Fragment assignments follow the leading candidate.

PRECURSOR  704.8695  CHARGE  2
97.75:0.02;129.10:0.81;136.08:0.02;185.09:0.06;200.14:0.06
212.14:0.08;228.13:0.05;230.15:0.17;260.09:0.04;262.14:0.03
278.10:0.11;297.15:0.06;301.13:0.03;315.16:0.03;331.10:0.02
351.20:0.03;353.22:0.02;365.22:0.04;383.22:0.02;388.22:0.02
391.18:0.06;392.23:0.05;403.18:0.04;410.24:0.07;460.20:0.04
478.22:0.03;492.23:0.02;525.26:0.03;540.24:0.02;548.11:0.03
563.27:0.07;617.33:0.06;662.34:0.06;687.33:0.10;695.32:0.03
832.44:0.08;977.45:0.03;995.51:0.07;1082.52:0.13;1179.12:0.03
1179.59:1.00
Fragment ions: 129.10: y1-18, 136.08: imm. Y, 185.09: PS internal, 212.14: b2-18, 230.15: b2, 262.14: y2, 388.22: y7^2, 391.18: y3, 492.23: y4, 563.27: y5, 617.33: PSYGIV internal, 662.34: y6, 832.44: y8, 995.51: y9, 1082.52: y10, 1179.59: y11
Possible identities: {"TKPSYGIVATEDK": 0.99}
Mods: none
Formula: C62H101N15O22
Calculated mass: 1407.7246 Da
Mass error: -0.1 ppm
Intensity explained: 73%
Bonds covered: 10 of 12
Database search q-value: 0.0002
Neutral mass: 1407.724 Da

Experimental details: The sample was sourced from Flavobacterium johnsoniae. Sample details: strain: CJ1827 (streptomycin-resistant derivative of ATCC 17061); material: cell lysate; medium: Casitone Yeast Extract (CYE); extract: anti-GFP co-immunoprecipitation after DSSO cross-linking. Digestion was done with trypsin. Analysis was carried out on Q Exactive Plus. Where isotope peaks gave a fragment's charge, it was converted to its singly charged m/z.